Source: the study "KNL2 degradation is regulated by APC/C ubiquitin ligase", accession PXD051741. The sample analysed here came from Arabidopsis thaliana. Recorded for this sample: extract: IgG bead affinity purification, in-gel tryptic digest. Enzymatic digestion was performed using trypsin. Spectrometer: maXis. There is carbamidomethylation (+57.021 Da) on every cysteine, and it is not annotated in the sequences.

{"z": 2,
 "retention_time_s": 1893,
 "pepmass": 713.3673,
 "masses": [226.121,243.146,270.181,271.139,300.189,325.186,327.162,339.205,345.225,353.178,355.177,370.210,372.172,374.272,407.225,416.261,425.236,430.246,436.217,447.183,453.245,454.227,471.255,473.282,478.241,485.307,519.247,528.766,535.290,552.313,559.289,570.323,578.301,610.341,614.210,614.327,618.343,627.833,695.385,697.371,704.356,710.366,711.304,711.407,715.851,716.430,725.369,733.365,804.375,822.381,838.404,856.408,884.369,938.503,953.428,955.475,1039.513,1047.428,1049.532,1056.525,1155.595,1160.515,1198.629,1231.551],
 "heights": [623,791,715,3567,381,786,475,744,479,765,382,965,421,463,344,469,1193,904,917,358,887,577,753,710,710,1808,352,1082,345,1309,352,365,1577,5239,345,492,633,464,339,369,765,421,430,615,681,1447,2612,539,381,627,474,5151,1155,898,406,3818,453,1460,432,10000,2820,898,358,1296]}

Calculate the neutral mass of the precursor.
M = (m/z − 1.00728) × 2 = 1424.720 Da.

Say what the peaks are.
345.225,y3 +GLR
416.261,y4 +A
473.282,y5 +G
610.341,y6 +H
725.369,y7 +D
856.408,y8 +M
955.475,y9 +V
478.241,y9++
1056.525,y10 +T
528.766,y10++
1155.595,y11 +V
578.301,y11++
627.833,y12++ +V
271.139,b3 +GNV
370.210,b4 +V
471.255,b5 +T
570.323,b6 +V
838.404,y8-H2O
353.178,b4-NH3
453.245,b5-H2O
454.227,b5-NH3
552.313,b6-H2O
243.146,a3
704.356,precursor-H2O++
300.189,internal-VVT

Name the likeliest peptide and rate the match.
GNVVTVMDHGAGLR
How sure: 0.99